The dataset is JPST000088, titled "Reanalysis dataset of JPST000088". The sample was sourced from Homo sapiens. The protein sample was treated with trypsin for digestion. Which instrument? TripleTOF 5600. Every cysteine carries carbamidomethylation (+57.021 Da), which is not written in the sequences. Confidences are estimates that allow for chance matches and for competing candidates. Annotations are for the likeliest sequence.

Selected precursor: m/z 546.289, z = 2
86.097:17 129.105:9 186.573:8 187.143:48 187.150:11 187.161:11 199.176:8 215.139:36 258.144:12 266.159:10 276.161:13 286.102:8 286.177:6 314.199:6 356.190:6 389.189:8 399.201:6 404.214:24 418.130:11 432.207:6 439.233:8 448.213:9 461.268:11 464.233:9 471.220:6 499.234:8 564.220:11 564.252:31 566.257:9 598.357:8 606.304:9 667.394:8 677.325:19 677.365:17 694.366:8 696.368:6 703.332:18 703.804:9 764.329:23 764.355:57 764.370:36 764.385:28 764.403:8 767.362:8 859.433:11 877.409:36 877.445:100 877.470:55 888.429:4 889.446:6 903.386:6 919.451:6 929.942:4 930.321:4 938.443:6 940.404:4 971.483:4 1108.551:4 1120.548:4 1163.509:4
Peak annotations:
* 404.214 = y4
* 564.252 = y5 +C
* 677.325 = y6 +L
* 764.355 = y7 +S
* 877.445 = y8 +L
* 439.233 = y8²⁺
* 215.139 = b2 +TL
* 258.144 = y2-H2O
* 859.433 = y8-H2O
* 187.143 = a2
* 86.097 = imm L/I
Best candidate: TLLSLCGAEK (0.99)
Modified residues: only the fixed ones
Elemental formula: C46H82N12O16S
Theoretical neutral mass: 1090.5692 Da
Share of listed intensity explained: 41%
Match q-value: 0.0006
Protein: Ubiquitin carboxyl-terminal hydrolase 24 (USP24, Q9UPU5)
Position in protein: 1575-1584
Organism: Homo sapiens